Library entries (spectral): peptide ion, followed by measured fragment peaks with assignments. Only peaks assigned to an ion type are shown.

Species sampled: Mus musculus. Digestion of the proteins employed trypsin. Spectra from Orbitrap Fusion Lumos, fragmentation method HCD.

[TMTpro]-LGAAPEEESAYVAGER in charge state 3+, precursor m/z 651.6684
102.055	6% = Imm-E
136.076	7% = Imm-Y
158.093	2% = y1-NH3
175.119	11% = y1
199.108	13% = int(PE-CO)
227.103	23% = int(PE)
241.082	4% = int(EE-H2O)
259.093	5% = int(EE)
305.215	3% = whole tag
322.140	2% = int(SAY)
338.135	2% = int(PEE-H2O)
344.158	2% = y3-NH3
356.145	21% = int(PEE)
361.183	10% = y3
390.304	2% = a1
415.194	5% = y4-NH3
418.299	9% = b1
432.220	19% = y4
475.321	11% = b2
485.188	8% = int(PEEE)
518.363	7% = a3
531.289	16% = y5
546.358	45% = b3
589.401	8% = a4
617.395	100% = b4
694.353	27% = y6
765.390	15% = y7
843.491	14% = b6
852.422	26% = y8
963.454	3% = y9-H2O
972.534	5% = b7
981.465	13% = y9
1092.497	4% = y10-H2O
1110.508	13% = y10
1221.539	3% = y11-H2O
1239.551	5% = y11
1240.553	5% = y11 isotope
1336.604	2% = y12
Estimated probability: 0.99

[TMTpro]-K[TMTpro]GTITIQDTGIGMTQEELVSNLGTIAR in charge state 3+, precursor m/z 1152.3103
175.119	27% = y1
230.113	12% = int(TQ)
246.157	11% = y2
258.108	7% = int(QE)
305.214	11% = whole tag
359.157	7% = int(TQE)
359.241	7% = y3
369.264	7% = b1++
448.297	28% = b3++
460.290	9% = y4
504.839	39% = b4++
517.309	35% = y5
546.359	18% = b5-H2O++
555.363	86% = b5++
602.900	16% = b6-H2O++
611.904	55% = b6++
630.395	18% = y6
675.935	53% = b7++
733.448	100% = b8++
737.518	32% = b1
744.438	21% = y7
774.969	10% = b9-H2O++
783.971	25% = b9++
803.477	35% = b10-H2O++
812.482	96% = b10++
831.469	98% = y8
869.025	24% = b11++
889.028	9% = b12-NH3++
895.584	20% = b3
897.535	43% = b12++
930.538	60% = y9
980.677	8% = a4
1008.673	23% = b4
1043.621	54% = y10
1109.720	26% = b5
1172.663	45% = y11
1204.787	7% = b6-H2O
1222.802	18% = b6
1301.708	39% = y12
1350.854	6% = b7
1429.761	20% = y13
1465.878	7% = b8
1466.881	7% = b8 isotope
1530.816	27% = y14
1623.953	7% = b10
1661.851	9% = y15
1718.874	40% = y16
Estimated probability: 0.99

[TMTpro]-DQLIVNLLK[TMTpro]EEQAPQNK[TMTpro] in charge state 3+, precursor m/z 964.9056
242.150	9% = int(QL)
305.215	35% = whole tag
340.161	9% = int(PQN)
420.241	34% = b1
451.322	49% = y1
548.300	26% = b2
565.363	28% = y2
661.385	51% = b3
774.468	58% = b4
790.476	100% = y4
823.526	18% = b9++
861.512	22% = y5
873.540	31% = b5
888.048	15% = b10++
952.570	13% = b11++
987.578	17% = b6
989.558	11% = y6
1016.604	19% = b12++
1052.111	31% = b13++
1100.656	23% = b7
1247.636	9% = y8
Estimated probability: 0.99

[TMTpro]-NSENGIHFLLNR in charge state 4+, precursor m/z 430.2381
102.055	13% = Imm-E
110.071	87% = Imm-H
120.081	33% = Imm-F
158.092	5% = y1-NH3
175.119	33% = y1
272.136	18% = y2-NH3
289.162	19% = y2
305.215	37% = whole tag
308.171	6% = int(GIH)
385.219	6% = y3-NH3
400.232	41% = y6++
402.246	36% = y3
506.289	13% = b2
515.330	58% = y4
533.793	5% = y9-NH3++
645.375	5% = y5-NH3
662.399	100% = y5
782.431	5% = y6-NH3
799.458	50% = y6
Estimated probability: 0.99

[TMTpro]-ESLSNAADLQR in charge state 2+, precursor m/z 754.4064
175.119	34% = y1
286.152	15% = y2-NH3
303.179	8% = y2
305.215	23% = whole tag
399.235	7% = y3-NH3
416.262	100% = y3
434.258	22% = b1
521.290	12% = b2
602.323	8% = y5
634.375	18% = b3
721.406	8% = b4
835.447	12% = b5
874.440	13% = y8
987.526	8% = y9
1074.551	39% = y10
1092.549	35% = b8
Estimated probability: 0.99